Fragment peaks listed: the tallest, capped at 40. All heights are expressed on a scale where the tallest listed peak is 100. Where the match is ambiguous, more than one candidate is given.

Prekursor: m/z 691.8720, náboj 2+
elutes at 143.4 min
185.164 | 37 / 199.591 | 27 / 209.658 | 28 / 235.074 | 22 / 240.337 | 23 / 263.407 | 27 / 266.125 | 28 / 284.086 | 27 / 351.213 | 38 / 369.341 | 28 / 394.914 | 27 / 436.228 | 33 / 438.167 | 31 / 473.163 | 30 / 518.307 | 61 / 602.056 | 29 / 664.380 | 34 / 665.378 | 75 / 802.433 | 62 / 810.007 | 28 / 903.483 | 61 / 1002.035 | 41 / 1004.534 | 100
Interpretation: ALGHTTHFPVFR (good, 90%)
Formula: C65H95N19O15; Theoretical neutral mass: 1381.7255 Da; Source protein: L-cysteine S-thiosulfotransferase subunit SoxA (soxA, Q8KDM7); Taxon: Chlorobaculum tepidum; Measured neutral mass: 1381.729 Da; Order not shown by the fragments: A1-H4, P9-R12
Ions assigned:
y4	518.31
y5	665.38
y6	802.43
y7	903.48
y8	1004.53

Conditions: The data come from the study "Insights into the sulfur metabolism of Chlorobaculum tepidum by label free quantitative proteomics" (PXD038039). The sample originates from Chlorobaculum tepidum TLS. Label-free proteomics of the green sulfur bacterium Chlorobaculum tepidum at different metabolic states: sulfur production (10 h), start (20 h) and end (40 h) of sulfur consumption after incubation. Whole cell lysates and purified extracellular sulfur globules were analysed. Conditions of this sample: material: whole cell lysate; time: 40 hours post incubation. Proteolysis: trypsin. Acquired with HCD fragmentation.